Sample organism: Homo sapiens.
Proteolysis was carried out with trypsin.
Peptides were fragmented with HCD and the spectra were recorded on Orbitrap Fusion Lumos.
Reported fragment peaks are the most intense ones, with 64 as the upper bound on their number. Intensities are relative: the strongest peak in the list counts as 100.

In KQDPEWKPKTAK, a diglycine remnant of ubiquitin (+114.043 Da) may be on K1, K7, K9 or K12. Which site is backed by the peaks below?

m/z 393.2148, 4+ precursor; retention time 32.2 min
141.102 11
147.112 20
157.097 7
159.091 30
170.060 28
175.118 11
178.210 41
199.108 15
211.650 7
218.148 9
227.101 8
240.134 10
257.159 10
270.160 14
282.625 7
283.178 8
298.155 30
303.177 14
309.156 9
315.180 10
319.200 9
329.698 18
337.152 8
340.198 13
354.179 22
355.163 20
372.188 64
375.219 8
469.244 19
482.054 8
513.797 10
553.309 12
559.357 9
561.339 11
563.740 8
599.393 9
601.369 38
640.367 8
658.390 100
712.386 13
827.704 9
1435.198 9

The site is K9, and the peptide is written KQDPEWKPK(gg)TAK. With the modification on K9 there is a fit to y5^2 at 329.698, y4 at 561.339 and y5 at 658.390; with it on K7 there is not. The evidence from y1 at 147.112, y2 at 218.148 and y3 at 319.200 fits K9 and not K12. Looking at b3 at 372.188, b4 at 469.244 and y5 at 658.390, the match is with K9, not with K1.

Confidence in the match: confident
Annotation:
  147.112 y1
  218.148 y2
  319.200 y3
  561.339 y4
  658.390 y5
  329.698 y5^2
  257.159 b2
  372.188 b3
  469.244 b4
  640.367 y5-H2O
  240.134 b2-NH3
  354.179 b3-H2O
  355.163 b3-NH3
  199.108 int PE-CO
  227.101 int PE
  315.180 int WK
  340.198 int PK(gg)
  159.091 imm(W)